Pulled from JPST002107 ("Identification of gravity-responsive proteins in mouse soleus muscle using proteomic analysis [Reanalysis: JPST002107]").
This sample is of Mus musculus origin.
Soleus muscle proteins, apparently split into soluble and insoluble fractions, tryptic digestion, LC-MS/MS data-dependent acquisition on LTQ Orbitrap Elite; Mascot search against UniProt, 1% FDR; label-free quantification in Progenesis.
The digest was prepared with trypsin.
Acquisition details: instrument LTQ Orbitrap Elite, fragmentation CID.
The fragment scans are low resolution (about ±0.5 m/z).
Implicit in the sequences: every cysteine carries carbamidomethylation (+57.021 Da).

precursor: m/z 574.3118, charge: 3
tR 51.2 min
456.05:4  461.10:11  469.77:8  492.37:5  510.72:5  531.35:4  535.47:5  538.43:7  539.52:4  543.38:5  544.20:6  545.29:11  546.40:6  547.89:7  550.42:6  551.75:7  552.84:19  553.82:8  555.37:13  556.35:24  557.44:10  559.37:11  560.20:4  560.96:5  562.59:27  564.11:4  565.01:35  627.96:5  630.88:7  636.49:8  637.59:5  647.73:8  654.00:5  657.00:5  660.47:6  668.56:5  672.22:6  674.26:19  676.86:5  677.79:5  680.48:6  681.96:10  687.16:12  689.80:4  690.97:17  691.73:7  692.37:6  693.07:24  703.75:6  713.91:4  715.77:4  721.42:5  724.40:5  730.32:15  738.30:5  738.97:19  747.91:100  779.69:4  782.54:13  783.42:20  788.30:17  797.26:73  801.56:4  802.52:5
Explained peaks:
783.42 y7
690.97 y13^2
797.26 y15^2 +VL
730.32 b7
681.96 b13^2 or y13-H2O^2
Best candidate: KVLSNMGAHFGGYLVK
Posterior probability: 99%
Mods: none | Calculated monoisotopic mass: 1719.9130 Da | Matched intensity: 18% | Cleavages seen: 4 of 15 | Neutral mass: 1719.914 Da